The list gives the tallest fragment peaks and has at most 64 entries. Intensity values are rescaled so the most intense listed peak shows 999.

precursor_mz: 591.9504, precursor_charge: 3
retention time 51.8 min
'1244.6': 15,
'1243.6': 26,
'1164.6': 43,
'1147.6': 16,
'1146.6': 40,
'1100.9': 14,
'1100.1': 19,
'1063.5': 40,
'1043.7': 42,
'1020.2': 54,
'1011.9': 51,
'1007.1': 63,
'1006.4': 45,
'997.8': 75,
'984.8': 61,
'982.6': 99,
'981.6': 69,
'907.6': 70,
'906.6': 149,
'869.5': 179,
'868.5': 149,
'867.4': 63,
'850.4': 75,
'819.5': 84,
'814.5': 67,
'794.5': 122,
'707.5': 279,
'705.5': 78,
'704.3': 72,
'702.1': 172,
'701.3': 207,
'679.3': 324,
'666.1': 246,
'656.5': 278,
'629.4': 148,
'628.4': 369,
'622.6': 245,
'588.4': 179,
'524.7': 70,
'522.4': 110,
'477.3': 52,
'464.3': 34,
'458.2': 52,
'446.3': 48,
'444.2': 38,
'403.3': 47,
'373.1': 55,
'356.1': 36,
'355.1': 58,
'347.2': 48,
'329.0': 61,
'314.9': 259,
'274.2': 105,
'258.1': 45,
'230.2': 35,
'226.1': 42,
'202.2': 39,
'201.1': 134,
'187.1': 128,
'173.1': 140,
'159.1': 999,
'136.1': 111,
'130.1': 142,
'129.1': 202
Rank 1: DAWASPCHSYPLVATR
Estimated probability: 0.99
PTMs: none; Chemical formula: C79H116N22O23S; Calculated monoisotopic mass: 1772.8304 Da; Error: -0.6 ppm; Protein: Beta-2-syntrophin (Sntb2, Q61235); Residues: 348-363; Precursor neutral mass: 1772.829 Da; Order not fixed by the main ion series: D1-A2, P11-L12, A14-R16
Peak labels: immonium Y (136.1); immonium W (159.1); b2 (187.1); b6++ (314.9); y6++ (329.0); y3 (347.2); b3 (373.1); b4 (444.2); y4 (446.3); y9++ (522.4); y11++ (622.6); b6 (628.4); b6 iso1 (629.4); y6 (656.5); y12++ (666.1); y13++ (701.3); b13-H2O++ (705.5); y14++ (794.5); y7 (819.5); b8-H2O (850.4); b8 (868.5); y8 (906.6); y8 iso1 (907.6); y9 (1043.7); y10 (1146.6); y10 iso1 (1147.6); y11 (1243.6); y11 iso1 (1244.6)

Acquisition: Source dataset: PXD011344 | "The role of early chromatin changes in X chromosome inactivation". Species of origin: Mus musculus. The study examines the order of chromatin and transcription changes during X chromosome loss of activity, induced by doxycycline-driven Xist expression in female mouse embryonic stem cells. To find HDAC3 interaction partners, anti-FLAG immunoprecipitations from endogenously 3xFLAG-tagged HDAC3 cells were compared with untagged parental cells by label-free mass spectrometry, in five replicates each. Sample conditions: strain: TX1072 female embryonic stem cell line or derived clone; material: embryonic stem cell nuclear extract; extract: anti-FLAG immunoprecipitation, on-bead digest. Protein digestion was performed with trypsin. The measurements used Orbitrap Fusion as the mass spectrometer and HCD for fragmentation. MS2 resolution: low (0.5 m/z tolerance).